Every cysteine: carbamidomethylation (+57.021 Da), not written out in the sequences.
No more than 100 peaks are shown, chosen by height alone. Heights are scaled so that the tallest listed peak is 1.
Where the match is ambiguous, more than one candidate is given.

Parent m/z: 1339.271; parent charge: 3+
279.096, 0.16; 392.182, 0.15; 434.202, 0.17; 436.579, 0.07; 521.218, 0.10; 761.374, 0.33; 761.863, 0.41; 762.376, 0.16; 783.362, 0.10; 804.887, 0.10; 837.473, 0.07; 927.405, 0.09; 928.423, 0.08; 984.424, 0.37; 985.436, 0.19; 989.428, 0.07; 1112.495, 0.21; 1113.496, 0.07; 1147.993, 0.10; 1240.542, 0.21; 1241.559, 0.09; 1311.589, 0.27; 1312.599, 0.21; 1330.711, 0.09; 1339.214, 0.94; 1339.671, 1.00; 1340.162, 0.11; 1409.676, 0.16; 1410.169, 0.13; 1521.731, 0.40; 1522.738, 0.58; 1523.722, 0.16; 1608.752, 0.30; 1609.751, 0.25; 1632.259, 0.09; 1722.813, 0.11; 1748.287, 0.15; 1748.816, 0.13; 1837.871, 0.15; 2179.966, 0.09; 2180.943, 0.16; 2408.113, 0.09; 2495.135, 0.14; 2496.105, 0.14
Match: DYLESETCSLSSEQ(+0.98)HDIAIDLSPLAQQGGSSYVSDGR
Probability correct: 0.60
Other candidates: DYLESETCSLSSEQHDIAIDLSPLAQQGGSSYVSDGR isolated at M+1, 0.15; anything else, 0.25
Measured neutral mass: 4014.791 Da
Fragment matches (top candidate): 434.20 -> y4; 783.36 -> y7; 927.41 -> y9; 984.42 -> y10; 1112.50 -> y11; 1240.54 -> y12; 1311.59 -> y13; 1521.73 -> y15; 761.37 -> y15(2+); 1608.75 -> y16; 804.89 -> y16(2+); 1409.68 -> y27(2+); 1748.29 -> y33(2+); 279.10 -> b2; 392.18 -> b3; 521.22 -> b4; 2179.97 -> b19; 1147.99 -> b20(2+); 985.44 -> y10 M+1; 1113.50 -> y11 M+1; 1312.60 -> y13 M+1; 1410.17 -> y27(2+) M+1; 1522.74 -> y15 M+1; 1609.75 -> y16 M+1

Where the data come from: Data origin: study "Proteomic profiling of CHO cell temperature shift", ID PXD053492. Derived from Cricetulus griseus. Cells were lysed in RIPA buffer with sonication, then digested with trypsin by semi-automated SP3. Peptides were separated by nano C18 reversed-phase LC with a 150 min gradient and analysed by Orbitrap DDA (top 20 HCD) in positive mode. Experimental condition: strain: CHO-K1 (monoclonal antibody producing); material: cells; medium: SFM-II; treatment: temperature shift to 31 °C. The proteins underwent trypsin digestion. The spectra come from Orbitrap Eclipse, and fragmentation was by HCD.